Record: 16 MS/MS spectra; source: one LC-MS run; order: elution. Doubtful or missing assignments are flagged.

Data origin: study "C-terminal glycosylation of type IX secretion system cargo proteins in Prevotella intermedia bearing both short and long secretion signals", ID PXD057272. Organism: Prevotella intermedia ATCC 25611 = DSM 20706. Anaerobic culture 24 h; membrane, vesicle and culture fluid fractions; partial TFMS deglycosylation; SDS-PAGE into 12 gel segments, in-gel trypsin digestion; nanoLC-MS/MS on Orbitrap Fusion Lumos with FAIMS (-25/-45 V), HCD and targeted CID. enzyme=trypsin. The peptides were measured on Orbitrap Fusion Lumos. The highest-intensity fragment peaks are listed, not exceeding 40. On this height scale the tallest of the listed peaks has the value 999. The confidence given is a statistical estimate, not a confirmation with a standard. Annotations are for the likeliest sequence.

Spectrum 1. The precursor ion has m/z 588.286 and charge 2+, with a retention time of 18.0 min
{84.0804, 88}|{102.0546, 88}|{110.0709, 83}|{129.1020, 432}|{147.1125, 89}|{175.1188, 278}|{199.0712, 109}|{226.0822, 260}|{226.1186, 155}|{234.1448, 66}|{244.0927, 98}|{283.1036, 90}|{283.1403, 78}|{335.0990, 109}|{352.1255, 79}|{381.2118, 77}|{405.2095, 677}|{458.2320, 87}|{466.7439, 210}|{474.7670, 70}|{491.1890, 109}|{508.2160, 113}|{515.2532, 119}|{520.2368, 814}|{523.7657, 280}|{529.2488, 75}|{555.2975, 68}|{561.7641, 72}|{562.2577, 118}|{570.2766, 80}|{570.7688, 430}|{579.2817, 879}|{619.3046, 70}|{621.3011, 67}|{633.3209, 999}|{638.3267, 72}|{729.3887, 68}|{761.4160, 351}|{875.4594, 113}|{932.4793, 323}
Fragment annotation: y1 +R at 175.1188; y3 +SE[Methyl] at 405.2095; y4 +D at 520.2368; y5 +L at 633.3209; y6 +K at 761.4160; y6(2+) at 381.2118; y7 +N at 875.4594; y8 +G at 932.4793; y8(2+) at 466.7439; y9(2+) +N at 523.7657; b2 +EN at 244.0927; y8-NH3(2+) at 458.2320; y9-NH3(2+) at 515.2532; b2-H2O at 226.0822; b3-H2O at 283.1036; b6-H2O at 638.3267; a1 at 102.0546; prec-H2O(2+) at 579.2817; immonium K-NH3 at 84.0804
Best hit: ENGNKLDSE[Methyl]R (90%)
PTMs: methylation on E9
Share of listed intensity explained: 70%

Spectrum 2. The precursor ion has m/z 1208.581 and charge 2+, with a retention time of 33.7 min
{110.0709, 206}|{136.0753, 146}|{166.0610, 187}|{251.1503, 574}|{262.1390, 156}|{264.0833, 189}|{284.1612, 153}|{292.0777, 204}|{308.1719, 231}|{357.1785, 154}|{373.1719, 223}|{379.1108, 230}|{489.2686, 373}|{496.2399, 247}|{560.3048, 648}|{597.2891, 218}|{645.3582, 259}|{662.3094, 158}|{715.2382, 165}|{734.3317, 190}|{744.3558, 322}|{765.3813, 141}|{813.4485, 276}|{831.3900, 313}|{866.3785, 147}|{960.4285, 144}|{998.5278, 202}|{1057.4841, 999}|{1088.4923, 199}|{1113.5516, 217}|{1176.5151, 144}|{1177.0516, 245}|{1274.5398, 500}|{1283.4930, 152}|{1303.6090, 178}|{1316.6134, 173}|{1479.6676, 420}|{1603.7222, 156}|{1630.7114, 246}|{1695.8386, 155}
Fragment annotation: y2 +DK at 262.1390; y4 +VQ at 489.2686; y6 +GV at 645.3582; y8 +PA at 813.4485; y10 +AN at 998.5278; y11 +N[Deamidated] at 1113.5516; y16 at 1695.8386; b2 +IH at 251.1503; b3 +G at 308.1719; b11 at 1303.6090; b14 +N[Deamidated]AN at 1603.7222; y3-NH3 at 373.1719; b7-H2O at 866.3785; immonium H at 110.0709; immonium Y at 136.0753
Best hit: IHGYYSYSFGKN[Deamidated]ANPAGVVQDK (85%)
PTMs: deamidation on N12
Share of listed intensity explained: 34%

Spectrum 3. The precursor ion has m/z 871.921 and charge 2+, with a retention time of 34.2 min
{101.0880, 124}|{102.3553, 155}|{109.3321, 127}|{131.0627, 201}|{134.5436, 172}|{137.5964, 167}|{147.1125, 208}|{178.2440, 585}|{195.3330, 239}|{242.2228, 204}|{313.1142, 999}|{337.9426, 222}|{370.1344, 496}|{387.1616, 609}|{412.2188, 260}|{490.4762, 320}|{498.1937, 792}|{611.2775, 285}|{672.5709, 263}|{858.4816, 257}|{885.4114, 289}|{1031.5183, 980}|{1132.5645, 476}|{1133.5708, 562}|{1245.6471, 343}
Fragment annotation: y1 +K at 147.1125; y8 at 1031.5183; y9 +T at 1132.5645; y10 +I at 1245.6471; b3 +[Delta:H(2)C(2)]-NGD at 313.1142; b4 +G at 370.1344; b5 +Q at 498.1937; b6 +I at 611.2775; int(PADK) at 412.2188; y9 isotope at 1133.5708
Best hit: [Delta:H(2)C(2)]-NGDGQITPADKYFYK (40%)

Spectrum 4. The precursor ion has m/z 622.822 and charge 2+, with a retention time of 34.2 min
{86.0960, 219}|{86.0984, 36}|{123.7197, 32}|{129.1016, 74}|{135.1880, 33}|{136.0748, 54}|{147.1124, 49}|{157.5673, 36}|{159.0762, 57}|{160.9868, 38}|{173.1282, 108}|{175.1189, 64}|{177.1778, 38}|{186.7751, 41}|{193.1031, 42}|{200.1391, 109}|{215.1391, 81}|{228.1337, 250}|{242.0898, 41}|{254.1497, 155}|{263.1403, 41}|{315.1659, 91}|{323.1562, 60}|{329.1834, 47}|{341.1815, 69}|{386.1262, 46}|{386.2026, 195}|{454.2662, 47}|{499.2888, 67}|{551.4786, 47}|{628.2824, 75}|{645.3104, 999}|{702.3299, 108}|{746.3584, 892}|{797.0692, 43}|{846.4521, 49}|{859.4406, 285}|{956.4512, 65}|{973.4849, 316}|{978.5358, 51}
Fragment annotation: y1 +R at 175.1189; y5 at 645.3104; y5(2+) at 323.1562; y6 +T at 746.3584; y7 +I at 859.4406; y8 +N at 973.4849; b2 +AS at 159.0762; b4 +LN at 386.2026; b5 +I at 499.2888; y5-NH3 at 628.2824; y8-NH3 at 956.4512; b3-H2O at 254.1497; int(LN-CO) at 200.1391; int(IT) at 215.1391; int(LN) at 228.1337; int(SLN) at 315.1659; int(NIT) at 329.1834; immonium L/I at 86.0960
Best hit: ASLNITP[Oxidation]GWNR (45%) / ASLNITPGW[Oxidation]NR (25%)
Localization is not certain.

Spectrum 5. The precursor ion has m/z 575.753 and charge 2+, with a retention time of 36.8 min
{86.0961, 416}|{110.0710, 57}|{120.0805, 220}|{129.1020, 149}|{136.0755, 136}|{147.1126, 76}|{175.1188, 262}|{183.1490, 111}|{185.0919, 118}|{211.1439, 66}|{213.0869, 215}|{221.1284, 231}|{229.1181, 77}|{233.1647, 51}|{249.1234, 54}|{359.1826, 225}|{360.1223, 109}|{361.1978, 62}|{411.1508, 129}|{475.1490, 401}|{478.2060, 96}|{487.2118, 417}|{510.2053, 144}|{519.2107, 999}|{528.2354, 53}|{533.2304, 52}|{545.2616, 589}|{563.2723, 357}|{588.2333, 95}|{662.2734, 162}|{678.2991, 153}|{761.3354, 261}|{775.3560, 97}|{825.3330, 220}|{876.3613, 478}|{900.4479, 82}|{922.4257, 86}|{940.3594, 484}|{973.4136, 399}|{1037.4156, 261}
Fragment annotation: y1 +R at 175.1188; y2 +W at 361.1978; y3 +W[Oxidation] at 563.2723; y4 +D at 678.2991; y5 +M[Oxidation] at 825.3330; y6 +D at 940.3594; y7 +P at 1037.4156; y7(2+) at 519.2107; b2 +IP at 211.1439; b5 +DM[Oxidation]D at 588.2333; y3-H2O at 545.2616; y5-CH4SO at 761.3354; y6-CH4SO at 876.3613; y7-CH4SO at 973.4136; y7-CH4SO(2+) at 487.2118; y7-H2O(2+) at 510.2053; a2 at 183.1490; int(PD-CO) at 185.0919; int(PD) at 213.0869; int(PDM[Oxidation]) at 360.1223; int(PDM[Oxidation]D) at 475.1490; immonium L/I at 86.0961
Best hit: IPDM[Oxidation]DW[Oxidation]WR (70%) / IPDM[Oxidation]DWW[Oxidation]R (5%)
Localization is not certain.

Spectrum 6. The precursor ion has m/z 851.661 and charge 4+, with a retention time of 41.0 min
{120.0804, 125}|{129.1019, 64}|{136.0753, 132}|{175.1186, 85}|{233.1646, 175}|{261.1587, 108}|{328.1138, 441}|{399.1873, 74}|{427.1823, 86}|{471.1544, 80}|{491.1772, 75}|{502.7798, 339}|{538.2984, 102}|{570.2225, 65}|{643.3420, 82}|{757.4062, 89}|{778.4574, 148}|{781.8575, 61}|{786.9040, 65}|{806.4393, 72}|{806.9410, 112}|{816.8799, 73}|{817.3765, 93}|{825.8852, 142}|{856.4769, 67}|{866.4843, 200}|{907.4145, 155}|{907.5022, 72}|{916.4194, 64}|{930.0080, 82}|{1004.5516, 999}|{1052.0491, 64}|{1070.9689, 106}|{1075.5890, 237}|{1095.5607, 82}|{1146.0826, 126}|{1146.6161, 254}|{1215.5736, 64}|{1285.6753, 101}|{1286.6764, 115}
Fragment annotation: y1 +R at 175.1186; y6 at 778.4574; y7 +E at 907.5022; y8 +P at 1004.5516; y8(2+) at 502.7798; y9 +A at 1075.5890; y9(2+) at 538.2984; y10 +A at 1146.6161; y14(2+) at 786.9040; b16(2+) at 916.4194; b15-H2O(2+) at 825.8852; b16-H2O(2+) at 907.4145; b19-H2O(2+) at 1070.9689; int(FI-CO) at 233.1646; int(FI) at 261.1587; int(PDD) at 328.1138; int(PDDV) at 427.1823; int(YPDD) at 491.1772; immonium F at 120.0804; immonium Y at 136.0753
Best hit: [Acetyl]-QSDMVMVAVHLNETAYPDDVAAPESQFIKR (30%)

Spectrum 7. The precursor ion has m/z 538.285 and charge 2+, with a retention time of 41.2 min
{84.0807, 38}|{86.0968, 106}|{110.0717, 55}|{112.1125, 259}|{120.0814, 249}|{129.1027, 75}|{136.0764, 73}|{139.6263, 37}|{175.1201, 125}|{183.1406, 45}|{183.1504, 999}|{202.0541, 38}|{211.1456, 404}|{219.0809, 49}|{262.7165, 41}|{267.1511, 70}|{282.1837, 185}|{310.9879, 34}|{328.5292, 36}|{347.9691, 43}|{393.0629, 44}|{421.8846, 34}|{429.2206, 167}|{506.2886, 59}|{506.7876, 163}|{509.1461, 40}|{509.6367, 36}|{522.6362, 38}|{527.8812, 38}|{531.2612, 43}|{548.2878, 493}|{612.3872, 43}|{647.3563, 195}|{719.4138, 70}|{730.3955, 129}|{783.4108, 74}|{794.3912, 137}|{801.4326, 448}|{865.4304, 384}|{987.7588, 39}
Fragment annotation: y1 +R at 175.1201; y4 +PFE at 548.2878; y5 +V at 647.3563; y6 +M[Oxidation] at 794.3912; y7 +A at 865.4304; b2 +[Delta:H(2)C(2)]-AL at 211.1456; b3 +A at 282.1837; b4 +M[Oxidation] at 429.2206; y4-NH3 at 531.2612; y6-CH4SO at 730.3955; y7-CH4SO at 801.4326; a2 at 183.1504; prec-CH4SO(2+) at 506.2886; int(AM[Oxidation]) at 219.0809; immonium L/I at 86.0968; immonium F at 120.0814
Best hit: [Delta:H(2)C(2)]-ALAM[Oxidation]VPFER (85%)
PTMs: an acetaldehyde adduct on the N-terminus and oxidation on M4
Share of listed intensity explained: 74%

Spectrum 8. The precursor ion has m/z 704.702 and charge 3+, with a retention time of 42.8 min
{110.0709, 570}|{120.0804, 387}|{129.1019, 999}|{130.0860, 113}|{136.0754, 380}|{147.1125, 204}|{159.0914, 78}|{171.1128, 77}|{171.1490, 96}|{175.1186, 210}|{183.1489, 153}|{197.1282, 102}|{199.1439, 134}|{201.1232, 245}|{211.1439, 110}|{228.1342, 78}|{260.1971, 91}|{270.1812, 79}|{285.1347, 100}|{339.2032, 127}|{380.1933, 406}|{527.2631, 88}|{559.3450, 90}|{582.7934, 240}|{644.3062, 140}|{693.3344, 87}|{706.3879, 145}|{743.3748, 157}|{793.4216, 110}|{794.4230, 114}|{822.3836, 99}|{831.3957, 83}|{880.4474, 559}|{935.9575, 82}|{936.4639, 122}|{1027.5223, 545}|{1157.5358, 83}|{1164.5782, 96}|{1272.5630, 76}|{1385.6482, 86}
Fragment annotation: y1 +R at 175.1186; y4 +YYE[Methyl] at 644.3062; y5 +V at 743.3748; y8 +NYH at 1157.5358; y9 +D at 1272.5630; y10 +L at 1385.6482; y10(2+) at 693.3344; y14(2+) at 935.9575; y12-NH3(2+) at 822.3836; int(PLQ) at 339.2032; immonium H at 110.0709; immonium F at 120.0804; immonium Y at 136.0754; y14(2+) isotope at 936.4639
Best hit: IKPLQFLDNYHVYYE[Methyl]R (85%)
PTMs: methylation on E15
Share of listed intensity explained: 34%

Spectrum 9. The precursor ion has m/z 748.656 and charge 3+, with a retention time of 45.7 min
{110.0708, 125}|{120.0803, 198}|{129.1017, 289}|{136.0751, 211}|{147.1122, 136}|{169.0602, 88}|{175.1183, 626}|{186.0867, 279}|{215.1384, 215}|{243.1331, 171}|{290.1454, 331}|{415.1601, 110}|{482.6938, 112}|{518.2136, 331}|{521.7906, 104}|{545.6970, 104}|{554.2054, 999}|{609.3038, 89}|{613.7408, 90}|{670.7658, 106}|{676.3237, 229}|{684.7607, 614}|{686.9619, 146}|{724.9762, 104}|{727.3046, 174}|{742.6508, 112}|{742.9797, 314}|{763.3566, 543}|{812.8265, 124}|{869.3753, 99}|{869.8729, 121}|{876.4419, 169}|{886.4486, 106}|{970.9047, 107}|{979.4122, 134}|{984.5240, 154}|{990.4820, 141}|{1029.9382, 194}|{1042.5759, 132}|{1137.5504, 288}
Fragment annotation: y1 +R at 175.1183; y2 +D at 290.1454; y6 at 676.3237; y7 +S at 763.3566; y8 +I at 876.4419; y9 +N at 990.4820; y10 +F at 1137.5504; y14(2+) at 812.8265; y15(2+) +I at 869.3753; y17(2+) +GY at 979.4122; y18(2+) +T at 1029.9382; y18(3+) at 686.9619; y19(3+) +N at 724.9762; b2 +AN at 186.0867; y17-NH3(2+) at 970.9047; b2-NH3 at 169.0602; prec-H2O(3+) at 742.6508; prec-NH3(3+) at 742.9797; int(IE-CO) at 215.1384; int(IE) at 243.1331; immonium F at 120.0803; immonium Y at 136.0751; y15(2+) isotope at 869.8729
Best hit: ANTGYIGNYDFNISGSIEDR + a calcium ion in place of two protons (+37.947 Da) (site open) (90%)

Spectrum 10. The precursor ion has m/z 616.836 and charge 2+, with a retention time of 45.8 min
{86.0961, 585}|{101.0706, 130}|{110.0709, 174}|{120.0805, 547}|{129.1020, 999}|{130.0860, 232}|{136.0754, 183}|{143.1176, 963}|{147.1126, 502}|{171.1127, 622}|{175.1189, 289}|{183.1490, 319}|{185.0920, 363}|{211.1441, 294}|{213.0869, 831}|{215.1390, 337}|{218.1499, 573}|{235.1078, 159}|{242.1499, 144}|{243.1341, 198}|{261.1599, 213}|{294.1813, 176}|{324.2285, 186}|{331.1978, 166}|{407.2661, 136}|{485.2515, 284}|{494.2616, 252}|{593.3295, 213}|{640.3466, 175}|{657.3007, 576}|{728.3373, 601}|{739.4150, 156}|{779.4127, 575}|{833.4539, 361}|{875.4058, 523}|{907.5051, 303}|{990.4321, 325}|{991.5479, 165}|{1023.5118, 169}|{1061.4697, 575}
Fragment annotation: y1 +K at 147.1126; y2 +A at 218.1499; y4 +FE at 494.2616; y5 +V at 593.3295; y6 +W at 779.4127; y7 +K at 907.5051; b2 +[Delta:H(2)C(2)]-DA at 213.0869; b5 +LKW at 640.3466; b6 +V at 739.4150; y1-H2O at 129.1020; y1-NH3 at 130.0860; a2 at 185.0920; immonium L/I at 86.0961; immonium F at 120.0805
Best hit: [Delta:H(2)C(2)]-DALKWVFEAK (75%)

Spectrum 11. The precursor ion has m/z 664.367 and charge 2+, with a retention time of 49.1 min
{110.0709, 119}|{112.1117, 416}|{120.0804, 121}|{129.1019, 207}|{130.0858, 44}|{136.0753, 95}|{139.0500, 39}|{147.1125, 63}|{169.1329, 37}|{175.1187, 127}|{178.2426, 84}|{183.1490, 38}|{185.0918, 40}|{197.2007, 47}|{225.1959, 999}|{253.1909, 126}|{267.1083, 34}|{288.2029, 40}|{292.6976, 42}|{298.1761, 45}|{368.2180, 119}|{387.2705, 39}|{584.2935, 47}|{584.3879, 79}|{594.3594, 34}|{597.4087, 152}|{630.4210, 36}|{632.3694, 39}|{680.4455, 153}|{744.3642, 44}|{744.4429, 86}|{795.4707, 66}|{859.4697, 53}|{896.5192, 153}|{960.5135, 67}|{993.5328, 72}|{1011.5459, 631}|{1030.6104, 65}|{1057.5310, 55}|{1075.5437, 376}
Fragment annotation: y1 +R at 175.1187; y2 +I at 288.2029; y3 +V at 387.2705; y5 +PI at 597.4087; y6 +M[Oxidation] at 744.4429; y7 +D at 859.4697; y8 +T at 960.5135; y9 +D at 1075.5437; b2 +[Delta:H(2)C(2)]-LI at 253.1909; b3 +D at 368.2180; b5 +TD at 584.2935; y6-CH4SO at 680.4455; y7-CH4SO at 795.4707; y8-CH4SO at 896.5192; y9-CH4SO at 1011.5459; y9-H2O at 1057.5310; a1 at 112.1117; a2 at 225.1959; prec-CH4SO(2+) at 632.3694
Best hit: [Delta:H(2)C(2)]-LIDTDM[Oxidation]PIVIR (70%)

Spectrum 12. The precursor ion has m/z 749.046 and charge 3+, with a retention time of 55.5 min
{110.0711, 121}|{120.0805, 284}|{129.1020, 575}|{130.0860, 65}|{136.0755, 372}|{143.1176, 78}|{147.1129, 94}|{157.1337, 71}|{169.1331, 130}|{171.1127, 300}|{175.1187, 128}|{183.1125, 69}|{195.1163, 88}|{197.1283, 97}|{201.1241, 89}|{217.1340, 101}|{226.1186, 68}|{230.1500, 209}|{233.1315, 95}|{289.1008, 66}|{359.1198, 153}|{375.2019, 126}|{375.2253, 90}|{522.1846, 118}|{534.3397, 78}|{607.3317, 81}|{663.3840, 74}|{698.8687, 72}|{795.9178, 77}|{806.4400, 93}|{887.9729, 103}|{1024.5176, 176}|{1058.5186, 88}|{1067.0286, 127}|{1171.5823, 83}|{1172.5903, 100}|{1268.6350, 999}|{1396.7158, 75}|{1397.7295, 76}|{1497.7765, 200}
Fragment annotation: y1 +R at 175.1187; y4 +LVF at 534.3397; y5 +E at 663.3840; y6 +E[Methyl] at 806.4400; y8 +SM at 1024.5176; y9 +F at 1171.5823; y10 +P at 1268.6350; y11(2+) +K at 698.8687; y12 +T at 1497.7765; b2 +IG at 171.1127; a2 at 143.1176; int(TK) at 230.1500; int(GADD) at 359.1198; immonium F at 120.0805; immonium Y at 136.0755; y9 isotope at 1172.5903
Best hit: IGADDYITKPFSME[Methyl]ELVFR (85%)
PTMs: methylation on E14
Share of listed intensity explained: 56%

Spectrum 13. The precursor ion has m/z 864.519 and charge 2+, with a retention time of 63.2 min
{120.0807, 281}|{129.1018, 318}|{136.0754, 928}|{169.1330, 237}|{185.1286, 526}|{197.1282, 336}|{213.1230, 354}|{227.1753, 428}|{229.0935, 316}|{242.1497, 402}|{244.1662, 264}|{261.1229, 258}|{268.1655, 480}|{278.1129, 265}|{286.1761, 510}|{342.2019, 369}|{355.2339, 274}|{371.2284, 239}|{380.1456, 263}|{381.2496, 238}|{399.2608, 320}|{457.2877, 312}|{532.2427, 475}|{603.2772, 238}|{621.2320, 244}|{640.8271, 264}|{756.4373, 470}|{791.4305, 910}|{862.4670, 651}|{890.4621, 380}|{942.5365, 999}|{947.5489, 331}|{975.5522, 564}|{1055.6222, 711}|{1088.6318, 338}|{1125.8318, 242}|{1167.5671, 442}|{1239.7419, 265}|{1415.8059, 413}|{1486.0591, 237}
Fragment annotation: y6 at 791.4305; y7 +A at 862.4670; y8 +L at 975.5522; y9 +L at 1088.6318; b2 +IA at 185.1286; b3 +T at 286.1761; b4 +L at 399.2608; y1-H2O at 129.1018; y3-NH3 at 371.2284; b3-H2O at 268.1655; b4-H2O at 381.2496; int(LLQ) at 355.2339; int(PYE[Methyl]Q) at 532.2427; immonium Y at 136.0754
Best hit: IATLLQLLAPYE[Methyl]QIK (85%)
PTMs: methylation on E12
Share of listed intensity explained: 42%

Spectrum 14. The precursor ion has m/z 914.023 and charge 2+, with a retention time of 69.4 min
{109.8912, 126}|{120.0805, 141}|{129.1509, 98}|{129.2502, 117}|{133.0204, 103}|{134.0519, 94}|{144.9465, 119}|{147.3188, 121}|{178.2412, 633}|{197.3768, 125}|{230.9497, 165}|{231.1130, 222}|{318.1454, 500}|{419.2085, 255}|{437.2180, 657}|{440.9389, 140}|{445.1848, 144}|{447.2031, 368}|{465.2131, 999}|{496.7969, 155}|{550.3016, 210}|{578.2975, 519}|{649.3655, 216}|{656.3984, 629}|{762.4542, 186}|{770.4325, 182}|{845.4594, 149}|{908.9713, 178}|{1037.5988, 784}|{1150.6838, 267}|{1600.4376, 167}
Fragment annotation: y6 at 656.3984; y10 at 1037.5988; y11 +L at 1150.6838; b2 +[Delta:H(2)C(2)]-FG at 231.1130; b3 +S at 318.1454; b4 +F at 465.2131; b5 +I at 578.2975; b4-H2O at 447.2031; a4 at 437.2180; a5 at 550.3016; immonium F at 120.0805
Best hit: [Delta:H(2)C(2)]-FGSFIVLPGINPGLLEK (90%)
PTMs: an acetaldehyde adduct on the N-terminus
Share of listed intensity explained: 60%
Source protein: Protein translocase subunit SecY (secY, A0A0H5B617)

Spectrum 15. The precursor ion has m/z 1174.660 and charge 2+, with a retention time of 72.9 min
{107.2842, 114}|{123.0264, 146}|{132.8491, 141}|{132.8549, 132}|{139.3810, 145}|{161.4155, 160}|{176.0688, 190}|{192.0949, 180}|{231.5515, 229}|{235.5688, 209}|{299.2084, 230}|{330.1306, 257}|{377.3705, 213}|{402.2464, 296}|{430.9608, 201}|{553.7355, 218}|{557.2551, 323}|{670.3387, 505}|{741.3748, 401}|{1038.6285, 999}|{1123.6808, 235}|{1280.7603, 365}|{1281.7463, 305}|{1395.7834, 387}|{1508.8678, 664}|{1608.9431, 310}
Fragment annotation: y3 +VQR at 402.2464; y9 at 1038.6285; y11 +EL at 1280.7603; y12 +D at 1395.7834; y13 +I at 1508.8678; b3 +[Acetyl]-SEA at 330.1306; b5 +LN at 557.2551; b6 +L at 670.3387; b7 +A at 741.3748
Best hit: [Acetyl]-SEALNLAVIDELPLVVIDVQR (35%)

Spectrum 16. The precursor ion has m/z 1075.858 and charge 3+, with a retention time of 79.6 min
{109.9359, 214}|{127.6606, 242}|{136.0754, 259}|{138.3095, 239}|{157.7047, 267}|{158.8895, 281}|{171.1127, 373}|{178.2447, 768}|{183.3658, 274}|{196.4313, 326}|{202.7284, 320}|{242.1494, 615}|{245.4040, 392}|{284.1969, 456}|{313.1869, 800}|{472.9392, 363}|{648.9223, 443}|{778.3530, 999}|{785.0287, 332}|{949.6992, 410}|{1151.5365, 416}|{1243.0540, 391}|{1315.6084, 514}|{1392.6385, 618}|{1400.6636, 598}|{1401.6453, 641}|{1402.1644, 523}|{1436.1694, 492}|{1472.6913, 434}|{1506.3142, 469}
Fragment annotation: no ion series assigned
Best hit: not identified